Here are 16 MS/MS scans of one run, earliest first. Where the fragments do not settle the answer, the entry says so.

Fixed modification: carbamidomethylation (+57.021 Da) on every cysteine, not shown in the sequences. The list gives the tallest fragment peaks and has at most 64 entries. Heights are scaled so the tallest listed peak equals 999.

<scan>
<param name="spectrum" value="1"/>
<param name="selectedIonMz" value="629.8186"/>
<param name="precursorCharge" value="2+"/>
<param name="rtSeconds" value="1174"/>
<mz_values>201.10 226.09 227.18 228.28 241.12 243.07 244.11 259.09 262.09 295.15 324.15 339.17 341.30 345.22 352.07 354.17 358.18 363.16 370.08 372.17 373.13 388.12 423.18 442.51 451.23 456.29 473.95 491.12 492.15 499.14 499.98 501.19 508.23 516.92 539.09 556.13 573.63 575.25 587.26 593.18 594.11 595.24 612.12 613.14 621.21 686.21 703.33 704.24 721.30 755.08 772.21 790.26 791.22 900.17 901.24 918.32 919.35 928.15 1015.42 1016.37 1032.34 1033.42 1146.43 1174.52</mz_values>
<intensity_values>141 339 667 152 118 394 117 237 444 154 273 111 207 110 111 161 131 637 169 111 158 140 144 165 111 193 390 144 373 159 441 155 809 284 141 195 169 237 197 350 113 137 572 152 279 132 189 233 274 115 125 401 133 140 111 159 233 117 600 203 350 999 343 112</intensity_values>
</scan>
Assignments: no ion series assigned
Possible sequences: none found
Precursor neutral mass: 1257.623 Da

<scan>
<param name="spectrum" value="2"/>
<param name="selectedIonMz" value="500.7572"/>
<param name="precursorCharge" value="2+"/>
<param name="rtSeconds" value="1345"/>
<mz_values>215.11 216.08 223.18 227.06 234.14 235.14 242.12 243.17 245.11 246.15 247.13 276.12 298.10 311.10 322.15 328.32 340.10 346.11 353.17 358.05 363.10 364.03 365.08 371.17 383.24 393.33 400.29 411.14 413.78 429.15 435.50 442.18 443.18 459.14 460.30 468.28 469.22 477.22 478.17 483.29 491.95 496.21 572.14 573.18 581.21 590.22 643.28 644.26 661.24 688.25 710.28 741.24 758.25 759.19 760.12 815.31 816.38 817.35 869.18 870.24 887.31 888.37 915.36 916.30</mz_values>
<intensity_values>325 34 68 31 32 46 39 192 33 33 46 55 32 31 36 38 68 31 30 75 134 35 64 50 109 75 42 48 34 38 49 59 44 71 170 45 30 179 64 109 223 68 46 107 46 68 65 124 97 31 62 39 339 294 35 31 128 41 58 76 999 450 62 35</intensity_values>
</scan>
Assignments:
  215.11 a2
  243.17 b2
  276.12 y2
  340.10 b3
  346.11 y3-NH3
  363.10 y3
  364.03 y3 iso1
  411.14 b4
  459.14 y4-H2O
  477.22 y4
  478.17 y4 iso1
  491.95 parent-H2O²⁺
  496.21 a5
  572.14 y5-H2O
  573.18 y5-NH3
  590.22 y5
  643.28 y6-H2O
  644.26 y6-NH3
  661.24 y6
  741.24 y7-NH3
  758.25 y7
  887.31 y8
  888.37 y8 iso1
Possible sequences:
1. IED[-18.0106]ALNSTR, probability 85%
PTMs: dehydration on D3; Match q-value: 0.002; From protein: Chaperonin GroEL (groEL, P28598); Taxon: Bacillus subtilis; Precursor neutral mass: 999.500 Da

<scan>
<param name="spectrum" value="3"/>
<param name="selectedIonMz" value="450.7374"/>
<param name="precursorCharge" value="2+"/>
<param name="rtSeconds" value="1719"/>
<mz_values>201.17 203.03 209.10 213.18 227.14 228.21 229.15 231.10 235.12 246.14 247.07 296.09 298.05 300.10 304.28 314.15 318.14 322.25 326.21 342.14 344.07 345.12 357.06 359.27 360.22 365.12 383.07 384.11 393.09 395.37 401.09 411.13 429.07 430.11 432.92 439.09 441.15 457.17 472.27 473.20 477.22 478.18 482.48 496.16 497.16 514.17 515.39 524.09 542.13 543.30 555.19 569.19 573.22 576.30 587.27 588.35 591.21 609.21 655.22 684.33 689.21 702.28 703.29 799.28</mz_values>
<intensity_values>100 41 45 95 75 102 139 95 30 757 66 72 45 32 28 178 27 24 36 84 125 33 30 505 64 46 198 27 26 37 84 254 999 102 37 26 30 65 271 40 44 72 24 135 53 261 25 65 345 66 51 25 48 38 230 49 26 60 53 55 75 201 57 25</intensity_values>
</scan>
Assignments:
  229.15 y2-NH3
  246.14 y2
  296.09 b3-H2O
  314.15 b3
  342.14 y3-NH3
  359.27 y3
  360.22 y3 iso1
  401.09 a4
  411.13 b4-H2O
  429.07 b4
  430.11 b4 iso1
  472.27 y4
  473.20 y4 iso1
  514.17 a5
  524.09 b5-H2O
  542.13 b5
  543.30 b5 iso1
  587.27 y5
  588.35 y5 iso1
  655.22 b6
  684.33 y6-H2O
  702.28 y6
  703.29 y6 iso1
Possible sequences:
1. E[-18.0106]SDDLLVK, probability 50%
2. ES[-18.0106]DDLLVK, probability 30%
3. ESD[-18.0106]DLLVK, probability 10%
The fragments leave the site open.
From protein: Glucose-6-phosphate 1-dehydrogenase (zwf, P54547); Taxon: Bacillus subtilis; Precursor neutral mass: 899.460 Da

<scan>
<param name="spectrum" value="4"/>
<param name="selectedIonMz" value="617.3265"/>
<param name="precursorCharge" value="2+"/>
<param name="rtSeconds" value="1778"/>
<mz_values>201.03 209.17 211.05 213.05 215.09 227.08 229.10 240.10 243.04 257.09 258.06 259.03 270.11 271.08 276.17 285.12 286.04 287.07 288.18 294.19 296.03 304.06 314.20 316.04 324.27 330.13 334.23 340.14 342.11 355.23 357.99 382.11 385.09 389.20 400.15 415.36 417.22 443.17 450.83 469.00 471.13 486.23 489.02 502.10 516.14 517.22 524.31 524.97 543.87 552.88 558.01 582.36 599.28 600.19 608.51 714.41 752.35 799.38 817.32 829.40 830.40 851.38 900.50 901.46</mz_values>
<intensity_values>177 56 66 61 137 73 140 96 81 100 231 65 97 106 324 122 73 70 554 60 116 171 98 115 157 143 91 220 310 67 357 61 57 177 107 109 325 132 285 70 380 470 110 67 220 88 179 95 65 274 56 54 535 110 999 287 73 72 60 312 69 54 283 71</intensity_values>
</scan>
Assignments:
  304.06 y2
  316.04 b3-H2O
  334.23 b3
  357.99 y5²⁺
  400.15 y3-NH3
  415.36 y6²⁺
  417.22 y3
  450.83 y7²⁺
  502.10 b5-H2O
  516.14 y4
  517.22 y4 iso1
  524.31 y8²⁺
  552.88 y9²⁺
  608.51 parent-H2O²⁺
  714.41 y5
  799.38 b7-H2O
  817.32 b7
  829.40 y6
  830.40 y6 iso1
  900.50 y7
  901.46 y7 iso1
Possible sequences:
1. EGFADK[+70.0419]VIER, probability 90%
PTMs: butyrylation on K6; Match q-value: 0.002; From protein: Heme-degrading monooxygenase HmoA (hmoA, O31534); Taxon: Bacillus subtilis; Precursor neutral mass: 1232.638 Da

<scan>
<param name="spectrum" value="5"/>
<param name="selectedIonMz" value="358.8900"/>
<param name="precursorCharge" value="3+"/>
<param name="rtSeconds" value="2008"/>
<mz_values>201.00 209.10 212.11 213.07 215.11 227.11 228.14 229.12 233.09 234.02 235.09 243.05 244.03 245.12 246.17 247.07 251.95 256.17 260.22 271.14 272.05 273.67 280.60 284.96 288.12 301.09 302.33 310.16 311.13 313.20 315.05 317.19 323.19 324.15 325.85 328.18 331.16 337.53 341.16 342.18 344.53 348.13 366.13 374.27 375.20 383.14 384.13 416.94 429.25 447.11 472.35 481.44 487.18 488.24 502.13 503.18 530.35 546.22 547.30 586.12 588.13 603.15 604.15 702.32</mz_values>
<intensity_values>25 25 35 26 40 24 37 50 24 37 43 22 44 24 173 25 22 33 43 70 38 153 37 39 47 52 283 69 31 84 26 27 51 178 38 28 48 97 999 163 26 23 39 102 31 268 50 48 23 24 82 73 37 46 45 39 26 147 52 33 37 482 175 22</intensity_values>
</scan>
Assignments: no ion series assigned
Possible sequences: no confident match
Precursor neutral mass: 1073.648 Da

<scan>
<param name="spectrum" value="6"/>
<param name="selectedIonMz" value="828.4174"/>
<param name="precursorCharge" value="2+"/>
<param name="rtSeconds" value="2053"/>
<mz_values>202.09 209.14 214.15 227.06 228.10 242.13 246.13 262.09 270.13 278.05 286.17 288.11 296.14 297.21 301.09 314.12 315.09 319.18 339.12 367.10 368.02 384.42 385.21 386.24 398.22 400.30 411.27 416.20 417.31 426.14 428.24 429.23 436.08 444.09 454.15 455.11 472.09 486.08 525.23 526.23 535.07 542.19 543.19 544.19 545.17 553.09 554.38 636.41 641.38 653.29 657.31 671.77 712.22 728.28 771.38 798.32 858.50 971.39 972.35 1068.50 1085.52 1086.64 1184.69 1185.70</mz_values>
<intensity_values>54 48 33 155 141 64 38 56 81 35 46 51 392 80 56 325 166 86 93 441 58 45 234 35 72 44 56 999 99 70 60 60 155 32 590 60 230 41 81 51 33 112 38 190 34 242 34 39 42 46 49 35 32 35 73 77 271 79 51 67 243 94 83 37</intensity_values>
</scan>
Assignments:
  209.14 b2-H2O
  227.06 b2
  262.09 y2
  286.17 a3
  296.14 b3-H2O
  301.09 y3-H2O
  314.12 b3
  319.18 y3
  367.10 b4-H2O
  385.21 b4
  386.24 b4 iso1
  398.22 y4-H2O
  416.20 y4
  417.31 y4 iso1
  444.09 a5
  454.15 b5-H2O
  472.09 b5
  544.19 y5
  545.17 y5 iso1
  553.09 b6-H2O
  636.41 y12²⁺
  771.38 y7
  798.32 b8
  858.50 y8
  971.39 a10
  1068.50 y10-NH3
  1085.52 y10
  1086.64 y10 iso1
  1184.69 y11
  1185.70 y11 iso1
Possible sequences:
1. EN[-17.0265]SASVNLSNLKPGDK, probability 75%
Precursor neutral mass: 1654.820 Da

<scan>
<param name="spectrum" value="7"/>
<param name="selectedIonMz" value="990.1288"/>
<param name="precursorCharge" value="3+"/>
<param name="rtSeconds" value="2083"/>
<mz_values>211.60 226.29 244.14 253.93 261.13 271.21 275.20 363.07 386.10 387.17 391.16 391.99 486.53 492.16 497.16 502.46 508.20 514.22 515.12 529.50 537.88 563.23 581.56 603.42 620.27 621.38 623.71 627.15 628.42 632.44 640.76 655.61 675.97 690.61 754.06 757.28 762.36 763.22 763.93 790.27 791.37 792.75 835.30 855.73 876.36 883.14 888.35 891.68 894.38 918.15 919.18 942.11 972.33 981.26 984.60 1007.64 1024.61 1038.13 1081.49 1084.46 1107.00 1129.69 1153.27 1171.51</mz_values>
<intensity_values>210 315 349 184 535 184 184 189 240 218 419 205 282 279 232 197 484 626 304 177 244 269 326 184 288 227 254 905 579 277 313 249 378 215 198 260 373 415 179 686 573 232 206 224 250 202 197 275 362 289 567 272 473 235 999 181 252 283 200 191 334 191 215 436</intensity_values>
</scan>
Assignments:
  244.14 y2-NH3
  261.13 y2
  271.21 b2
  497.16 b4-NH3
  514.22 b4
  620.27 y5
  627.15 b5
  757.28 y6
  790.27 b6
  835.30 b13²⁺
  876.36 y7-H2O
  894.38 y7
  1038.13 b16²⁺
  1107.00 b17²⁺
  1171.51 y18²⁺
Possible sequences:
1. NRNEIYKN[+0.9840]EFVFNEFEHHETENK, probability 30%
2. NRNEIYKNEFVFNEFEHHETENK selected as M+1, probability 30%
3. NRNEIYKNEFVFN[+0.9840]EFEHHETENK, probability 15%
4. NRN[+0.9840]EIYKNEFVFNEFEHHETENK, probability 10%
Precursor neutral mass: 2967.365 Da

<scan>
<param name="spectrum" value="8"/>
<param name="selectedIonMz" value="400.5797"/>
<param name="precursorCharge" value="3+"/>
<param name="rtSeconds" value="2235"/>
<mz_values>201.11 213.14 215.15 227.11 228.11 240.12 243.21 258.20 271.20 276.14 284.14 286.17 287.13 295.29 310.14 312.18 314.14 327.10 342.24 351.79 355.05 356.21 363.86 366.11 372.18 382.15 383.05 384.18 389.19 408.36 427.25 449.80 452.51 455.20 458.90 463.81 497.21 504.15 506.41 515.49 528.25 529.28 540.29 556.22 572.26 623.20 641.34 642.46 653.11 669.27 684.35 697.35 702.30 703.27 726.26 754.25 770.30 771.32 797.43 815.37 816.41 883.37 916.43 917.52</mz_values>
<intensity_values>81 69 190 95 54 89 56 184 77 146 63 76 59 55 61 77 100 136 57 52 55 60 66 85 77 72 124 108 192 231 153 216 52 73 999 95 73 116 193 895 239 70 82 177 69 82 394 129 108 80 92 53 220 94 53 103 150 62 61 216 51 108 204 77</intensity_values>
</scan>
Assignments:
  276.14 y2
  284.14 b3
  351.79 y5²⁺
  372.18 y3-NH3
  389.19 y3
  408.36 y6²⁺
  449.80 y7-H2O²⁺
  458.90 y7²⁺
  504.15 y4
  506.41 y8-H2O²⁺
  515.49 y8²⁺
  702.30 y5
  703.27 y5 iso1
  797.43 y6-H2O
  815.37 y6
  816.41 y6 iso1
  916.43 y7
  917.52 y7 iso1
Possible sequences:
1. GLITIK[+70.0419]DIEK, probability 75%
Precursor neutral mass: 1198.717 Da

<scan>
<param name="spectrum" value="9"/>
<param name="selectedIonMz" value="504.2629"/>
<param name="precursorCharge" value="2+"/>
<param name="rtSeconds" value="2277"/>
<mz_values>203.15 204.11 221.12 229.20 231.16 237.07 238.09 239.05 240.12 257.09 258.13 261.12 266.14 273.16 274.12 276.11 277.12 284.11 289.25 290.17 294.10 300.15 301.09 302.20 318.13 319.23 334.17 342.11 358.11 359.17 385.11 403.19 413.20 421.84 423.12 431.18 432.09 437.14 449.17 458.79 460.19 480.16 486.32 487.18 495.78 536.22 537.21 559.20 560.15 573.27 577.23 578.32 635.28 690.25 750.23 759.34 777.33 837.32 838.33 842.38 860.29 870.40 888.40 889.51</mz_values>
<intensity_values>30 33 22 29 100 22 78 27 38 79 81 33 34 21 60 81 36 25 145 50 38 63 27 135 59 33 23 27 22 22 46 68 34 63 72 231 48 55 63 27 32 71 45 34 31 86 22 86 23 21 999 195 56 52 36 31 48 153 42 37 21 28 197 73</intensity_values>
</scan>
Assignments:
  203.15 a2
  231.16 b2
  258.13 y2-H2O
  276.11 y2
  289.25 y5²⁺
  300.15 b3-H2O
  318.13 b3
  403.19 a4
  413.20 b4-H2O
  423.12 y3
  431.18 b4
  432.09 b4 iso1
  480.16 y4
  559.20 y5-H2O
  577.23 y5
  578.32 y5 iso1
  690.25 y6
  759.34 y7-H2O
  777.33 y7
  842.38 y8-H2O
Possible sequences:
1. FT[-18.0106]SIPGFEK, probability 85%
PTMs: dehydration on T2; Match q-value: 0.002; From protein: Uncharacterized protein YxbC (yxbC, P46327); Taxon: Bacillus subtilis; Precursor neutral mass: 1006.511 Da

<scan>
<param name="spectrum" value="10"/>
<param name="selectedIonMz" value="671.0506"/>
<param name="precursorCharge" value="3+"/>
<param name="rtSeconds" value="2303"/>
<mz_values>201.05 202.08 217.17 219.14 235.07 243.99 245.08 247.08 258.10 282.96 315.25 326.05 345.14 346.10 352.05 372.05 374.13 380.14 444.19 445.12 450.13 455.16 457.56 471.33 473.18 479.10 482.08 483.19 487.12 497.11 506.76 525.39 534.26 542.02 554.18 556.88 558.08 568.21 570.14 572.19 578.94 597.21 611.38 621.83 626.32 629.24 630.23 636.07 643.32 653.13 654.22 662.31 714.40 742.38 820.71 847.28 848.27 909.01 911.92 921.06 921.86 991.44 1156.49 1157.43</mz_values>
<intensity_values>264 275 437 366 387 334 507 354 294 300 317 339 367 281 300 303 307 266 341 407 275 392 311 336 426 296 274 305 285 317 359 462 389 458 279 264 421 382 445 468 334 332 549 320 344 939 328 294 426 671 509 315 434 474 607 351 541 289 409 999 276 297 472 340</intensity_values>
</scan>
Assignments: no ion series assigned
Possible sequences: unidentified
Precursor neutral mass: 2010.130 Da

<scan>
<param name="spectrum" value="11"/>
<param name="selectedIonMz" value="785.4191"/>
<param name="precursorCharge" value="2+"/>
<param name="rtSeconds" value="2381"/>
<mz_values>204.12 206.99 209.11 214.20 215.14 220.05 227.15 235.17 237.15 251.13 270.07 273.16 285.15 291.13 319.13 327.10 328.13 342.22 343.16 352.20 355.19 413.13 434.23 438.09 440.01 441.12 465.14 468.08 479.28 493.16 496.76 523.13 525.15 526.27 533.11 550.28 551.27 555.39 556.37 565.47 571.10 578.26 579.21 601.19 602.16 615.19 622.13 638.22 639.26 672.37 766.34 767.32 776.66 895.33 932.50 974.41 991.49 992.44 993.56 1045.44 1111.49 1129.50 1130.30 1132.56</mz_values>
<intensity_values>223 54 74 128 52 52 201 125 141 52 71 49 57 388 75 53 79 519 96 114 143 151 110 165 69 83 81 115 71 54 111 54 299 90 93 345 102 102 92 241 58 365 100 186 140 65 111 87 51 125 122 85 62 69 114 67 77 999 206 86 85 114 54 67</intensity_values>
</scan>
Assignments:
  204.12 y2
  209.11 b2-H2O
  227.15 b2
  273.16 y3-H2O
  291.13 y3
  342.22 b3
  355.19 y7²⁺
  413.13 a4
  438.09 y4
  441.12 b4
  496.76 y10²⁺
  525.15 y5
  526.27 y5 iso1
  550.28 a5
  565.47 y11²⁺
  578.26 b5
  579.21 b5 iso1
  638.22 y6
  672.37 y13²⁺
  766.34 y8
  895.33 y9
  932.50 b9
  974.41 y10-H2O
  992.44 y10
  993.56 y10 iso1
  1045.44 b10
  1111.49 y11-H2O
  1129.50 y11
  1132.56 b11
Possible sequences:
1. LLDVHPQ[+0.9840]GAISFSGK, probability 95%
PTMs: deamidation on Q7; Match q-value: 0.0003; From protein: Iron-uptake system-binding protein (feuA, P40409); Taxon: Bacillus subtilis; Precursor neutral mass: 1568.824 Da

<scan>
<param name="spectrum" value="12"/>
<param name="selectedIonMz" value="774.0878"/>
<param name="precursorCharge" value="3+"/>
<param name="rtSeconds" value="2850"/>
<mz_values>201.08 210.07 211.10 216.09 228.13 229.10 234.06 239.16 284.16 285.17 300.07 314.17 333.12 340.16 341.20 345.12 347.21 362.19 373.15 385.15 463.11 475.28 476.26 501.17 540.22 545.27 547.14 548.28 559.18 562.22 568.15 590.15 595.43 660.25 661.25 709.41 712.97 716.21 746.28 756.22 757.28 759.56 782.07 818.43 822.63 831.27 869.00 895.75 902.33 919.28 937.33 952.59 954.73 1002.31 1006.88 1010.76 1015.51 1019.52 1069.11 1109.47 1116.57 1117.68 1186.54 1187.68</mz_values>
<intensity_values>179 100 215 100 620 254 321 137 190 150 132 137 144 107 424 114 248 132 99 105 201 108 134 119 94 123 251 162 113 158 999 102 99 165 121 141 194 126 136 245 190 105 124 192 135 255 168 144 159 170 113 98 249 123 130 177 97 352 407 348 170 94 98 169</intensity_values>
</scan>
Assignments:
  216.09 y2-H2O
  234.06 y2
  284.16 b3
  347.21 y3
  476.26 y4
  547.14 y5
  568.15 y9²⁺
  660.25 y6
  712.97 y18³⁺
  818.43 y13²⁺
  831.27 b14²⁺
  919.28 y15²⁺
  954.73 y16²⁺
  1019.52 y17²⁺
  1186.54 b11
Possible sequences:
1. AIVEATTHFTDYK[+70.0419]LIAELSK, probability 90%
PTMs: butyrylation on K13; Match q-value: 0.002; From protein: Pyridoxal 5'-phosphate synthase subunit PdxS (pdxS, P37527); Taxon: Bacillus subtilis; Precursor neutral mass: 2319.242 Da

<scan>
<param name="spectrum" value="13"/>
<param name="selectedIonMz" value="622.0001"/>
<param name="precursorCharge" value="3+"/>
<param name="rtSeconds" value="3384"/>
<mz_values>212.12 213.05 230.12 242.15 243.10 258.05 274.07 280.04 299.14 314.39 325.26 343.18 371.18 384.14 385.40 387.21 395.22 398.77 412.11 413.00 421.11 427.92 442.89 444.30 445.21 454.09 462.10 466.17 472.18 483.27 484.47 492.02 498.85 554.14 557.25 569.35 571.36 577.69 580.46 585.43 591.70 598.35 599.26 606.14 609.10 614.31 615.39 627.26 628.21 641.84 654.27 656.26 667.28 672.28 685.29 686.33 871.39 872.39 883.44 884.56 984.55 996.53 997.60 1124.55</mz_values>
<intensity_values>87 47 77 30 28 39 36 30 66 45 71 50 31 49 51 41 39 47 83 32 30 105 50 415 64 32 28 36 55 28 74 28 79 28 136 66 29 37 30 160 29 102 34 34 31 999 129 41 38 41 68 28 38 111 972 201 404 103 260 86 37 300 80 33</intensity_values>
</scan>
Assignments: no ion series assigned
Possible sequences: no reliable match
Precursor neutral mass: 1862.978 Da

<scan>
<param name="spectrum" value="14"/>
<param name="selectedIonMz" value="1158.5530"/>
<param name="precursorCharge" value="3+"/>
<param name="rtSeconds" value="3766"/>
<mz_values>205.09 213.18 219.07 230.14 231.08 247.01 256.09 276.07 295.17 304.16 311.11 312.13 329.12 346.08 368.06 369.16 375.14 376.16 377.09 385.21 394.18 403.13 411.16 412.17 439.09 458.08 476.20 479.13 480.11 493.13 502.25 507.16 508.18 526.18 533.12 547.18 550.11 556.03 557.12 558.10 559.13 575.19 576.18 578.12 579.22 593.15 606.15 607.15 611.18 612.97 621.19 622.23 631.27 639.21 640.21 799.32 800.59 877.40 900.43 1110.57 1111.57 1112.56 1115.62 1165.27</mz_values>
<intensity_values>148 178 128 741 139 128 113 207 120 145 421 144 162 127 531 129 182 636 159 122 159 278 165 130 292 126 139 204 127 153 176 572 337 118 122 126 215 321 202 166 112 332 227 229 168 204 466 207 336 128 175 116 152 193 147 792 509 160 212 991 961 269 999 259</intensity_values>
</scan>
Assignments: no ion series assigned
Possible sequences: no peptide assigned
Precursor neutral mass: 3472.637 Da

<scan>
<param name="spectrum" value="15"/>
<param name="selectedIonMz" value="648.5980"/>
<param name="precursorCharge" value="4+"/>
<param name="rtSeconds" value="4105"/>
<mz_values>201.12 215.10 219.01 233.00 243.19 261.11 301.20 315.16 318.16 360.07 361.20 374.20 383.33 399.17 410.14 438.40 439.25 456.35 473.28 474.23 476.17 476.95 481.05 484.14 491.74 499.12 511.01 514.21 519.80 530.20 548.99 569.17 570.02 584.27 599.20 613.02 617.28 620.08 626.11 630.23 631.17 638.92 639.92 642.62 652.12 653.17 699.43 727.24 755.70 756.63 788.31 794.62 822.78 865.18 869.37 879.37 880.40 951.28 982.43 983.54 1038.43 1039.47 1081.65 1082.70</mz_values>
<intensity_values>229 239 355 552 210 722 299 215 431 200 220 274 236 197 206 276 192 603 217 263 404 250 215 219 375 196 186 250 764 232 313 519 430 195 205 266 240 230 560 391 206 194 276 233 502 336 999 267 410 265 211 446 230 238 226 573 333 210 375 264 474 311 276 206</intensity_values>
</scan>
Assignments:
  410.14 b4
  456.35 b9²⁺
  476.17 y9²⁺
  491.74 b10²⁺
  519.80 y10²⁺
  584.27 a6
  626.11 y12²⁺
  699.43 y13²⁺
  755.70 y14²⁺
  951.28 y9
  982.43 b10
  983.54 b10 iso1
  1038.43 y10
  1039.47 y10 iso1
  1081.65 b11
  1082.70 b11 iso1
Possible sequences:
1. LAKPSDIADAVLFLVSGQAGHITMH, probability 90%
PTMs: none; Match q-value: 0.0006; From protein: 2,3-dihydro-2,3-dihydroxybenzoate dehydrogenase (dhbA, P39071); Taxon: Bacillus subtilis; Precursor neutral mass: 2590.363 Da

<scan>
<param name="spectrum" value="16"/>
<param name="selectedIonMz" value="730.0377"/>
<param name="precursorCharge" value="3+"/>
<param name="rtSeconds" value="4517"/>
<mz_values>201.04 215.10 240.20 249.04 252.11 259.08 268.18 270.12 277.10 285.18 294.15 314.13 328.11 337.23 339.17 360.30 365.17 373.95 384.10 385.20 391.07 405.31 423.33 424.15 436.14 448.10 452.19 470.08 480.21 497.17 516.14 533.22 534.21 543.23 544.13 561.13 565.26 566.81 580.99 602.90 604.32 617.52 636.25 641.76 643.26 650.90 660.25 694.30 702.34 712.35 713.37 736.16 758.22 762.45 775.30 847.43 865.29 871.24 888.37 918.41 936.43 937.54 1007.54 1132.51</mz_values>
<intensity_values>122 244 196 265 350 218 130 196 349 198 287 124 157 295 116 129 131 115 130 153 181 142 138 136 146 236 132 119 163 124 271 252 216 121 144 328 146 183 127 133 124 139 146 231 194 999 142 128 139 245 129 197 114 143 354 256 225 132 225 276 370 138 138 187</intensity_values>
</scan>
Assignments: no ion series assigned
Possible sequences: no reliable match
Precursor neutral mass: 2187.091 Da

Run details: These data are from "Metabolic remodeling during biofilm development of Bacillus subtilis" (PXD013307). The sample was obtained from Bacillus subtilis subsp. subtilis NCIB 3610 = ATCC 6051 = DSM 10. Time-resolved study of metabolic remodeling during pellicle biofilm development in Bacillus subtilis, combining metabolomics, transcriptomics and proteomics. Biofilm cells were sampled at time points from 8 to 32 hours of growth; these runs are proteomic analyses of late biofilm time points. The sample: strain: NCIB 3610; material: pellicle biofilm cells; time: 28 h. The digest was prepared with trypsin. The peptide ions were fragmented by HCD. The fragment scans are low resolution (about ±0.5 m/z).